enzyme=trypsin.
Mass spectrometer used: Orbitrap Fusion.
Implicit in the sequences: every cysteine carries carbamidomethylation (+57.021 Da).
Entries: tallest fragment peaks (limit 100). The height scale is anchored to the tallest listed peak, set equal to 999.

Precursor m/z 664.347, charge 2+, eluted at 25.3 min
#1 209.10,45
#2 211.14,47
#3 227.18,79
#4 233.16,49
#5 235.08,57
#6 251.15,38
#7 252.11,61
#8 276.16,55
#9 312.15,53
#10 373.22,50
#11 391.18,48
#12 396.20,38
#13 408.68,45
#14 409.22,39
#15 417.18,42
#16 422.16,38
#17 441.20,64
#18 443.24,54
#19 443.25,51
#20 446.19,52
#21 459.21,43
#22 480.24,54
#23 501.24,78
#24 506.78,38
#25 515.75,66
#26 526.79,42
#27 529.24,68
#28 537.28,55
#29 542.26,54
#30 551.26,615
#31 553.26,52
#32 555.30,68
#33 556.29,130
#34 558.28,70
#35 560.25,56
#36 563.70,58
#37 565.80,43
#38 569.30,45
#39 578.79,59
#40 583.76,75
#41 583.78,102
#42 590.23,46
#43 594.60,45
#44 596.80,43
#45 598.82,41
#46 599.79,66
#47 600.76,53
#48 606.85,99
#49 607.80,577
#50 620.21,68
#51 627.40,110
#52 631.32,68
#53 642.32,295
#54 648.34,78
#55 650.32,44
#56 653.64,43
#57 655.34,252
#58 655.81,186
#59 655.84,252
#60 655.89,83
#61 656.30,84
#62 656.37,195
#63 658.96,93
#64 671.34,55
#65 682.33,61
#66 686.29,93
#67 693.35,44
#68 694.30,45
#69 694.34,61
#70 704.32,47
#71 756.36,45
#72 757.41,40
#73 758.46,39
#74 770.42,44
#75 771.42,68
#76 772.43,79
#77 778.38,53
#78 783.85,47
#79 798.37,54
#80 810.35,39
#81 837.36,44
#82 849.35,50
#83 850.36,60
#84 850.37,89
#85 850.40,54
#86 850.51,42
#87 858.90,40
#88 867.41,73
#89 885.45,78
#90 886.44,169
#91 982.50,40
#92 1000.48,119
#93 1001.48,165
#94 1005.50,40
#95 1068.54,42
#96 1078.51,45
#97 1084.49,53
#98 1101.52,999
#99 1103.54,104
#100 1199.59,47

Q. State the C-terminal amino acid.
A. K = lysine.

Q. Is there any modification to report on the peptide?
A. No modifications to list.

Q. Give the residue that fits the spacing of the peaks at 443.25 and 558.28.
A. For a gap of 115.03, the match is aspartate (D), with residue mass 115.03.

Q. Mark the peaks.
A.
y9 1101.52
y9++ 551.26
y10++ 607.80
y5 642.32
p-NH3++ 655.84
p-H2O++ 655.34
y8 1000.48
b2 227.18
y7 885.45
b5 558.28
y4 555.30
y7++ 443.24
y9-H2O++ 542.26
y9-NH3 1084.49
int. DDKS 446.19
b4 443.25
y6 770.42

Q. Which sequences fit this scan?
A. {"IITDDKSFFNK": "99%"}

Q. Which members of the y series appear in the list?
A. y4, y5, y6, y7, y8, y9 and y10.

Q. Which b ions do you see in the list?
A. b2, b4 and b5.

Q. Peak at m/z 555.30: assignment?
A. m/z 555.30 represents y4, namely the last 4 residues (FFNK), charge 1+.